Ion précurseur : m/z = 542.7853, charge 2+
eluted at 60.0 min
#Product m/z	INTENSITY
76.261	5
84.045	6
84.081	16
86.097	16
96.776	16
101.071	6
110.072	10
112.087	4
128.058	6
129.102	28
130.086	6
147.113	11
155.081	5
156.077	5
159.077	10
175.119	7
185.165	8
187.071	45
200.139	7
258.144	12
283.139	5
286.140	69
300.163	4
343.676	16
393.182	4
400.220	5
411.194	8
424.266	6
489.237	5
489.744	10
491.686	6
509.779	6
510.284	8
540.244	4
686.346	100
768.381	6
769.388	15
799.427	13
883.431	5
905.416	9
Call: GEVLPGQKEQ (0.50) or another sequence or form (0.50)
Annotated peaks:
  84.045 immonium E-H2O
  84.081 immonium K-NH3
  86.097 immonium L/I
  101.071 immonium Q
  155.081 PG internal
  159.077 a2+
  187.071 b2+
  258.144 a3+
  283.139 PGQ internal
  286.140 b3+
  343.676 y6++
  400.220 y7++
  686.346 y6+
  799.427 y7+

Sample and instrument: The protease used was trypsin. Instrument: Q Exactive (fragmentation by HCD).